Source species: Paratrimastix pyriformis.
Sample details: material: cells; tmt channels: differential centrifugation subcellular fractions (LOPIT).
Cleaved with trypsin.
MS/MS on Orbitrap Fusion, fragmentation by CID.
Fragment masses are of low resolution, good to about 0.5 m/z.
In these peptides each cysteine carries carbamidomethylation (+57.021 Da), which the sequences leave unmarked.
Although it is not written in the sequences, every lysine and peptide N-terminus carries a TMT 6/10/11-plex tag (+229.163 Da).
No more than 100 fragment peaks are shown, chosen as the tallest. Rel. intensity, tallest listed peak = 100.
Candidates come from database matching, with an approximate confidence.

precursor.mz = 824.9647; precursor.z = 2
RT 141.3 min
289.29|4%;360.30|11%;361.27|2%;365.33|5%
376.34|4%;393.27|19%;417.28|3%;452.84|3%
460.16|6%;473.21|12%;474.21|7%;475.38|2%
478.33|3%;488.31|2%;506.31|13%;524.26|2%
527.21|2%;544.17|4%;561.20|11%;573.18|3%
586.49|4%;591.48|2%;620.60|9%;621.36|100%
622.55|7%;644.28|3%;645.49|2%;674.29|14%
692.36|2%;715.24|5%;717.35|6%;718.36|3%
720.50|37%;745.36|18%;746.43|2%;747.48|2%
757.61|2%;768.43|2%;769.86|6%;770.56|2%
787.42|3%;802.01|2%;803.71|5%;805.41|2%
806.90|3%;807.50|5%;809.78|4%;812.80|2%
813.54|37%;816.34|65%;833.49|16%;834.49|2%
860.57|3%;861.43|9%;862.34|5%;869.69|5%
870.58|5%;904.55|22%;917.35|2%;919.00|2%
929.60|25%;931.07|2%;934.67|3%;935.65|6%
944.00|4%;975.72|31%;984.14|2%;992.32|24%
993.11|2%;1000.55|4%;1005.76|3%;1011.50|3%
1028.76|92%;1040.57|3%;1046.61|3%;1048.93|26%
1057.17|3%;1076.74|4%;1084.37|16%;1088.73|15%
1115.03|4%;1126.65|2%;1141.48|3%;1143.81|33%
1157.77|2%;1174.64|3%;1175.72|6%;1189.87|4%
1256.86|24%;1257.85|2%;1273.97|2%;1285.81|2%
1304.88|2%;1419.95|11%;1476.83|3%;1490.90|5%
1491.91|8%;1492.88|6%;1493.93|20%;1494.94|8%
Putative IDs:
  YLDVLAALSQNGR (confidence 99%)
Calculated monoisotopic mass: 1647.9147 Da | Protein: Pyruvate:ferredoxin oxidoreductase (PAPYR_12211, A0ABQ8U3W5) | Protein positions: 1053-1065 | Species: Paratrimastix pyriformis | Peptide ends: one end was not made by the enzyme
What each peak is: a1 = 365.33, b1 = 393.27, a2 = 478.33, b2-H2O = 488.31, b2 = 506.31, y5 = 561.20, b3 = 621.36, b3+i = 622.55, y6 = 674.29, a4 = 692.36, b4 = 720.50, y7 = 745.36, y7+i = 746.43, b5 = 833.49, b5+i = 834.49, b6 = 904.55, y9 = 929.60, b7 = 975.72, y10-NH3 = 1011.50, y10 = 1028.76, b8 = 1088.73, y11-NH3 = 1126.65, y11 = 1143.81, b9-H2O = 1157.77, b9 = 1175.72, y12 = 1256.86, y12+i = 1257.85, b10-H2O = 1285.81